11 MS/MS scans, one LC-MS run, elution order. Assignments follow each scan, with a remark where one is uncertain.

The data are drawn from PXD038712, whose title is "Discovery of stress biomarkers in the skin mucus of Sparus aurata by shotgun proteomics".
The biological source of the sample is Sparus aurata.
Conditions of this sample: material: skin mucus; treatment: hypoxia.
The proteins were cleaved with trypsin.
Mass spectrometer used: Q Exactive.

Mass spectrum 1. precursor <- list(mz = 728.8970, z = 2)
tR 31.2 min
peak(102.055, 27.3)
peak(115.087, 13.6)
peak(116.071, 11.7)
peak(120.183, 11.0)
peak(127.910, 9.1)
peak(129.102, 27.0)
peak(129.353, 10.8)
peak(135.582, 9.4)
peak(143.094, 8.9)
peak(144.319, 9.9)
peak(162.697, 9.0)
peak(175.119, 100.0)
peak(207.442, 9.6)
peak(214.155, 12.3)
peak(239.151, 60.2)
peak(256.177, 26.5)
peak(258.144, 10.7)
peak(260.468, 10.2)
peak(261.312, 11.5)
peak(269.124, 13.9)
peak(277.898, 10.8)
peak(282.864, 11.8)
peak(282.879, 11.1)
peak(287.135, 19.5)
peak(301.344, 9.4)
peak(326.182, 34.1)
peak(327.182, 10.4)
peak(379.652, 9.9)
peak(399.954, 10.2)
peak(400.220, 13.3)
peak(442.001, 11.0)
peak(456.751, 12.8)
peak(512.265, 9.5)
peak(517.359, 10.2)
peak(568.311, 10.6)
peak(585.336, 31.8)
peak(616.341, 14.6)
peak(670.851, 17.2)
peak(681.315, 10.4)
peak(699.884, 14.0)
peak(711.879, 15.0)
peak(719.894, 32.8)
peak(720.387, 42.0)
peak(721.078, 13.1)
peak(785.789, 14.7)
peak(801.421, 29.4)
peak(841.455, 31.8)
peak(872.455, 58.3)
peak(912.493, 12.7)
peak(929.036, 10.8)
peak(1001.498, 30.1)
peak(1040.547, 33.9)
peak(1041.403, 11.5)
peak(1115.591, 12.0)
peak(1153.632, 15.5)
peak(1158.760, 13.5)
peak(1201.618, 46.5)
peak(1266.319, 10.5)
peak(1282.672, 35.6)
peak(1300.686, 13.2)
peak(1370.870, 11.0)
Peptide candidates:
1. VRSLEAANAQLER (prob. 0.99)
Calculated monoisotopic mass: 1455.7794 Da; Mass error: +0.0 ppm; Share of listed intensity explained: 63%
Annotation: 102.055 imm(E); 175.119 y1; 239.151 b2-17; 256.177 b2; 287.135 y2-17; 326.182 b3-17; 400.220 y3-17; 456.751 b9^2+; 512.265 b10-17^2+; 568.311 b5-17; 585.336 b5; 616.341 y5; 670.851 y12-17^2+; 719.894 precursor-18^2+; 720.387 precursor-17^2+; 801.421 y7; 841.455 b8; 872.455 y8; 912.493 b9; 1001.498 y9; 1040.547 b10; 1153.632 b11; 1201.618 y11; 1282.672 b12

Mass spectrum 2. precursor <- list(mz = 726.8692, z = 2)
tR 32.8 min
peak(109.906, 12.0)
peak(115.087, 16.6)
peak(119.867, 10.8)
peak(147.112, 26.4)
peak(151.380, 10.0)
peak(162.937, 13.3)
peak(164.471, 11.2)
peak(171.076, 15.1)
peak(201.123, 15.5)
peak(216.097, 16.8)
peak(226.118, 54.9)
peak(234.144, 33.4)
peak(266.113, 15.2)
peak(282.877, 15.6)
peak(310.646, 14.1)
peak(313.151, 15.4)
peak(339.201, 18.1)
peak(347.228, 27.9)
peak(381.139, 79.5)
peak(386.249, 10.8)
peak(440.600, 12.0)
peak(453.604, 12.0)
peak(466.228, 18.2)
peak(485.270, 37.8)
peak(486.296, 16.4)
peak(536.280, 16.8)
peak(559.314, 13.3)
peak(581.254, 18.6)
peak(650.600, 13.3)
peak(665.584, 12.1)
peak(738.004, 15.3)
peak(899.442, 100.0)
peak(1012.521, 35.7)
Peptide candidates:
1. QSPQLPETSPGPSK (prob. 0.99)
Calculated monoisotopic mass: 1451.7256 Da; Mass error: -1.2 ppm; Share of listed intensity explained: 40%
Annotation: 147.112 y1; 216.097 b2; 234.144 y2; 313.151 b3; 339.201 int(PQL); 485.270 y5; 536.280 b5-18; 899.442 y9; 1012.521 y10

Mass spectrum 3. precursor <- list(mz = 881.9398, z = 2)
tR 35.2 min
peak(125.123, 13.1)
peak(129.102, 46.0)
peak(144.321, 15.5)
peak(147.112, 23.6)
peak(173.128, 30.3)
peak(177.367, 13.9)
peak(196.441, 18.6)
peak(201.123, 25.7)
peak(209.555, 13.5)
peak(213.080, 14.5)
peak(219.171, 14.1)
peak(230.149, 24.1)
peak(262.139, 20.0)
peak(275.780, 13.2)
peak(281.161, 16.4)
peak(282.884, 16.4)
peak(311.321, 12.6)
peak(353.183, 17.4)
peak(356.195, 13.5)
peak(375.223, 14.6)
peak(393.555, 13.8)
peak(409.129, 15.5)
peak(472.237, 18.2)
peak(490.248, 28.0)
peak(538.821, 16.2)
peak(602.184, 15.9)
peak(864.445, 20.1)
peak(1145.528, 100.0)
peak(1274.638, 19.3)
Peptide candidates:
1. SLTSTKPTVNEDDLDK (prob. 0.90)
Calculated monoisotopic mass: 1761.8632 Da; Mass error: +1.0 ppm; Share of listed intensity explained: 53%
Annotation: 129.102 y1-18; 147.112 y1; 173.128 a2; 201.123 b2; 230.149 int(TK); 262.139 y2; 375.223 y3; 472.237 b5-18; 490.248 b5; 1145.528 y10

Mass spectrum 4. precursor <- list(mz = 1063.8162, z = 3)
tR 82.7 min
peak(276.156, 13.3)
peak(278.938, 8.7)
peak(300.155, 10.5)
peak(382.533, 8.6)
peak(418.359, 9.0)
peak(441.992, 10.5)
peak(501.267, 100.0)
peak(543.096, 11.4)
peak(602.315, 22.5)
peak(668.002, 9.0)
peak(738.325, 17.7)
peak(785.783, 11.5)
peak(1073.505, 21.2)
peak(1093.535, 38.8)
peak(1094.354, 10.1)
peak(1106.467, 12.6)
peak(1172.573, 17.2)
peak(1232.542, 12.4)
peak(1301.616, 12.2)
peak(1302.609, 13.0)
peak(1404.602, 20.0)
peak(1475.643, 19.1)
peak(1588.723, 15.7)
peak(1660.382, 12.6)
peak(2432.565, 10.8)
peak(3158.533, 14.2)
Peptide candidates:
1. LADPNRAYSGDEDALNDAEVNGNWTPQEK (prob. 0.90)
Calculated monoisotopic mass: 3188.4283 Da; Mass error: -0.5 ppm; Share of listed intensity explained: 61%
Annotation: 276.156 y2; 300.155 b3; 501.267 y4; 602.315 y5; 738.325 b14^2+; 1073.505 y9; 1172.573 y10; 1301.616 y11; 1302.609 y11 isotope; 1404.602 b13; 1475.643 b14; 1588.723 b15

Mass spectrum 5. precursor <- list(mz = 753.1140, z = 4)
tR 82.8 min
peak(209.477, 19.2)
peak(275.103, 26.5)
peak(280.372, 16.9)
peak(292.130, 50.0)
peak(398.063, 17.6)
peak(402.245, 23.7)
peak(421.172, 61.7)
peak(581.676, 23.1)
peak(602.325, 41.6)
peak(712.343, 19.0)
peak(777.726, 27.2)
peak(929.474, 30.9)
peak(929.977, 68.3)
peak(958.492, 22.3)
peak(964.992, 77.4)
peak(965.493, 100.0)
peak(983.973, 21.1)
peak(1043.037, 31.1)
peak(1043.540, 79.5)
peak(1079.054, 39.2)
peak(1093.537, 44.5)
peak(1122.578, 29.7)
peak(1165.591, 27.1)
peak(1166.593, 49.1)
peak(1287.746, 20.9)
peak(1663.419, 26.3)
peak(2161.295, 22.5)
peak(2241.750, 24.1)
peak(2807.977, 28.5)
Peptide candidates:
1. YQEMQSSAGVAGDDLRNTKNEIAELNR (prob. 0.90)
Calculated monoisotopic mass: 3008.4258 Da; Mass error: +0.4 ppm; Share of listed intensity explained: 54%
Annotation: 275.103 b2-17; 292.130 b2; 402.245 y3; 421.172 b3; 602.325 y5; 712.343 y26^4+; 929.474 y16^2+; 929.977 y16^2+ isotope; 958.492 y8; 964.992 y17^2+; 965.493 y17^2+ isotope; 1043.037 y19^2+; 1165.591 y22^2+

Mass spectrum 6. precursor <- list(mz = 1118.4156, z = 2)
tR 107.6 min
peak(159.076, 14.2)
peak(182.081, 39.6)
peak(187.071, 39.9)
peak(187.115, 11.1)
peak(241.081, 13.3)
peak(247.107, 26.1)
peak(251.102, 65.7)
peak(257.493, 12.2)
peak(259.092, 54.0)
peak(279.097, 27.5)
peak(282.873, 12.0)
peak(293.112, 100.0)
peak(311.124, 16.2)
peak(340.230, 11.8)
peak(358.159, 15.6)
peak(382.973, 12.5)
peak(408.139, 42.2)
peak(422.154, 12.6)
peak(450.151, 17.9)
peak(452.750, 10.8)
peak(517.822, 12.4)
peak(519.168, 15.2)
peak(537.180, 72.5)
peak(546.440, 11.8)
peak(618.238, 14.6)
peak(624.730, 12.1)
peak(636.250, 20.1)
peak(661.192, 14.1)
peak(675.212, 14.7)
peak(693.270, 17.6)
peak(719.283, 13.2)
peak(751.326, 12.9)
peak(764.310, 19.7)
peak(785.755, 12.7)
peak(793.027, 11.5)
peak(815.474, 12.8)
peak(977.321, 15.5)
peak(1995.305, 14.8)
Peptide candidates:
1. DYEEVGADSLGDEDDEGEEY (prob. 0.90)
Calculated monoisotopic mass: 2234.8135 Da; Mass error: +1.4 ppm; Share of listed intensity explained: 69%
Annotation: 159.076 int(AD-28); 182.081 y1; 187.071 int(AD); 241.081 int(EE-18); 251.102 a2; 259.092 int(EE); 279.097 b2; 293.112 y2-18; 311.124 y2; 358.159 int(EEV); 408.139 b3; 422.154 y3-18; 519.168 b4-18; 537.180 b4; 618.238 b5-18; 636.250 b5; 693.270 b6; 764.310 b7

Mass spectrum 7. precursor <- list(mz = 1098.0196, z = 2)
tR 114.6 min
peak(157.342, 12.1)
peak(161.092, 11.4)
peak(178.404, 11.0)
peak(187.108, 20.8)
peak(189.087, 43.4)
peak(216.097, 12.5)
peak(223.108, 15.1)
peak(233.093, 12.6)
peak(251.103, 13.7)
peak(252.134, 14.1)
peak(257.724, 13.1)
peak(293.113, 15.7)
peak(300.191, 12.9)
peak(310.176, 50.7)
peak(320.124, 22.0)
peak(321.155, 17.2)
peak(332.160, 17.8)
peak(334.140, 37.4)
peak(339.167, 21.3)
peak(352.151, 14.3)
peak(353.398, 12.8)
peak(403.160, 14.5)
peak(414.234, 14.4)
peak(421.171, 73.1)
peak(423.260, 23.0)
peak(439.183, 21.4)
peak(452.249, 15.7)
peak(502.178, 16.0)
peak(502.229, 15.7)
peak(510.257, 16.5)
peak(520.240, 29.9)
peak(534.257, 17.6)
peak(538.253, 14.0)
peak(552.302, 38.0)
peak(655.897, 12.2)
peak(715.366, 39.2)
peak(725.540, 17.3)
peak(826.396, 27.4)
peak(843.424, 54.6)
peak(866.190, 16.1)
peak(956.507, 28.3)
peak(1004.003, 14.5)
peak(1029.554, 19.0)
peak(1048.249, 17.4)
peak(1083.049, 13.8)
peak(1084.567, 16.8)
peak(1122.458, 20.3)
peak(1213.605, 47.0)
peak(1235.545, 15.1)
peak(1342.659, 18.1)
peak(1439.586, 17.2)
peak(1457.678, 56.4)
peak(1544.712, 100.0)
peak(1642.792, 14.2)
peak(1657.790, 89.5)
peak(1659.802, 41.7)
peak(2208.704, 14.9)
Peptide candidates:
1. TSYSVLSDEEQIQYEIYK (prob. 0.99)
Calculated monoisotopic mass: 2194.0318 Da; Mass error: -3.2 ppm; Share of listed intensity explained: 69%
Annotation: 161.092 a2; 187.108 int(SV); 189.087 b2; 223.108 int(SY-28); 233.093 int(SY-18); 251.103 int(SY); 293.113 int(YE); 300.191 int(SVL); 310.176 y2; 334.140 b3-18; 352.151 b3; 421.171 b4-18; 423.260 y3; 439.183 b4; 502.178 int(DEEQ); 510.257 a5; 520.240 b5-18; 534.257 int(IQYE); 538.253 b5; 552.302 y4; 715.366 y5; 826.396 y6-17; 843.424 y6; 956.507 y7; 1084.567 y8; 1213.605 y9; 1342.659 y10; 1457.678 y11; 1544.712 y12; 1657.790 y13

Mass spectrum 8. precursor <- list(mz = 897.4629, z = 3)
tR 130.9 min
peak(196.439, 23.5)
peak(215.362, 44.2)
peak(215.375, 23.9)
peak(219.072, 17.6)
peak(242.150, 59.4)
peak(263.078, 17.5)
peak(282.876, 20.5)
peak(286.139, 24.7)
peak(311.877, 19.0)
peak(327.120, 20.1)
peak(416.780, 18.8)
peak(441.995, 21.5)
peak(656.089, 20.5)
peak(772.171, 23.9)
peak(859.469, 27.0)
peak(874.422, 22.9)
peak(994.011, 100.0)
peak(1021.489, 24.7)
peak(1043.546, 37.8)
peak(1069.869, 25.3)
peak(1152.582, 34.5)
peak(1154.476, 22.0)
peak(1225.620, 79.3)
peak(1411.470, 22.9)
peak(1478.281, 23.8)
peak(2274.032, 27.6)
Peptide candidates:
1. LQFTDVPGDIFANQC(cam)VRNELVVR (prob. 0.60)
Annotation: 242.150 b2; 286.139 int(GDI); 859.469 y14^2+; 994.011 y17^2+; 1043.546 y18^2+

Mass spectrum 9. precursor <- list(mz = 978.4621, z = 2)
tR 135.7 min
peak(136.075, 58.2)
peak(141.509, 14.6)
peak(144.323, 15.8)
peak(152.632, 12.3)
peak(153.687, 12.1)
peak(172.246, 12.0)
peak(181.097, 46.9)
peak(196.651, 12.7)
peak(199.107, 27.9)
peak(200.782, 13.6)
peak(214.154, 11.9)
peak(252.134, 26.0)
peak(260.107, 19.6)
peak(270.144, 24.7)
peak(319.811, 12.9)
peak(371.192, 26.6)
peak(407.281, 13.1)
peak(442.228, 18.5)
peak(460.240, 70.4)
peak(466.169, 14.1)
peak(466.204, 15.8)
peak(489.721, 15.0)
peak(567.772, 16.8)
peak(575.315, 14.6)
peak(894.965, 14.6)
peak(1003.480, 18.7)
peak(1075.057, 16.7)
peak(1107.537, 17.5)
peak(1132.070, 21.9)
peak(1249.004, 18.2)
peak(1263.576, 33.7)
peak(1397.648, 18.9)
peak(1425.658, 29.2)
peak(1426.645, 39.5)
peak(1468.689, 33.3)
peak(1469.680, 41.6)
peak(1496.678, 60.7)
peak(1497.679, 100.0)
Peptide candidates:
1. ENEFDRLVMQYAPTATA (prob. 0.90)
Calculated monoisotopic mass: 1954.9095 Da; Mass error: +0.1 ppm; Share of listed intensity explained: 55%
Annotation: 136.075 imm(Y); 252.134 int(APT-18); 270.144 int(APT); 371.192 int(PTAT); 442.228 y5-18; 460.240 y5; 567.772 b9^2+; 1003.480 b8; 1397.648 a11; 1425.658 b11; 1468.689 a12; 1469.680 a12 isotope; 1496.678 b12; 1497.679 b12 isotope

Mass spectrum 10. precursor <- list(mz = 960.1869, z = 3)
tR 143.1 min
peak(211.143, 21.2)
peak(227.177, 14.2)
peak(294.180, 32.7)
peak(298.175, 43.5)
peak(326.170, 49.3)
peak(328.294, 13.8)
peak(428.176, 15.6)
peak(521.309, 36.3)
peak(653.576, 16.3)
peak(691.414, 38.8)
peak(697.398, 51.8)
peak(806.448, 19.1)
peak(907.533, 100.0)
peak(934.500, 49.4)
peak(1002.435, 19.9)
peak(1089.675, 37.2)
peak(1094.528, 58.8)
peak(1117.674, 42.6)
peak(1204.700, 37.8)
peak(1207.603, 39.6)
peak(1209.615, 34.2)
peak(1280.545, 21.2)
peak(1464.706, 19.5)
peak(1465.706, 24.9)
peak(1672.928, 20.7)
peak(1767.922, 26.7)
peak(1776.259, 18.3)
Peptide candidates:
1. VINRDVPLPISPIDAALC(cam)GADGINLFK (prob. 0.90)
Calculated monoisotopic mass: 2877.5422 Da; Mass error: -1.2 ppm; Share of listed intensity explained: 78%
Annotation: 211.143 int(PL); 294.180 y2; 298.175 int(PIS); 326.170 int(PID); 521.309 y4; 691.414 y6; 697.398 b6; 806.448 y7; 907.533 b8; 934.500 y9; 1089.675 a10; 1094.528 y10; 1117.674 b10; 1204.700 b11; 1207.603 y11; 1464.706 y14; 1465.706 y14 isotope

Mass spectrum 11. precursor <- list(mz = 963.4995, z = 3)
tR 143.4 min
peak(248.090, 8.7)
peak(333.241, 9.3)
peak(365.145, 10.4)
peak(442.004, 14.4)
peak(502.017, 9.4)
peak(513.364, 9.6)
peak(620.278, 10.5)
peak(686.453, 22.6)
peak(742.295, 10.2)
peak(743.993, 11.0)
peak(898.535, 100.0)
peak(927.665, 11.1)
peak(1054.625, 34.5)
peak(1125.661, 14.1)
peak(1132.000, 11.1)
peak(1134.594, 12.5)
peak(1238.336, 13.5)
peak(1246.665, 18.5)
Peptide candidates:
1. YLETRVEELLGNC(cam)GEAGVPDLVSVLR (prob. 0.60)
Annotation: 686.453 y6; 898.535 y8; 1054.625 y10; 1125.661 y11; 1246.665 b10